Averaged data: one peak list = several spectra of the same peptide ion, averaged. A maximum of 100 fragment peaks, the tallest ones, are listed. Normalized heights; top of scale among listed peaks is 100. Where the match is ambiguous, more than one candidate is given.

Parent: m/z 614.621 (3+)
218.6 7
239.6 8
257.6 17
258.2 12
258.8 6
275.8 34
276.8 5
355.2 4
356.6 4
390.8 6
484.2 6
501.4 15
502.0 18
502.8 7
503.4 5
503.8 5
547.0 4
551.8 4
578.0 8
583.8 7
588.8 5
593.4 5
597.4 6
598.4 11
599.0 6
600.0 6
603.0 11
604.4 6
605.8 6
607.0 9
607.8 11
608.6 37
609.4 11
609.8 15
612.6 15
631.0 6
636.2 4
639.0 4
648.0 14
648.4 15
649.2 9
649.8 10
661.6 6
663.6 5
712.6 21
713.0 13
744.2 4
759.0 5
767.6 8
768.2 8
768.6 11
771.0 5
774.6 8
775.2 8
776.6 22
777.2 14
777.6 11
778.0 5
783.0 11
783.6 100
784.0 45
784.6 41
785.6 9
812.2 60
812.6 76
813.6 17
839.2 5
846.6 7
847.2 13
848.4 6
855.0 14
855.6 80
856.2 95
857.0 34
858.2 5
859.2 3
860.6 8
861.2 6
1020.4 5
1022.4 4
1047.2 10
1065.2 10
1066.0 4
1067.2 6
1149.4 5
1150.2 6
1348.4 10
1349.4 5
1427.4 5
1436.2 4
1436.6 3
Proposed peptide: MSAQEYELIKEEDEK
Estimated confidence: 0.99
Mods: none | Share of listed intensity explained: 29% | Bonds covered: 7 of 14 | Residues the ladder does not order: A3-Q4, Y6-E7, L8-K10, E11-D13, E14-K15
Identified fragments: y10²⁺ (648.4); y11²⁺ (713.0); y13²⁺ (812.6); y14²⁺ (856.2); b7 (839.2); b10²⁺ (597.4); b13²⁺ (783.6); y2-H2O (258.2); y12²⁺ or y6 (777.2); prec-H2O³⁺ (608.6)

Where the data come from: This one is from Danio rerio. Dissociation method: CID. MS2 resolution: low (0.5 m/z tolerance).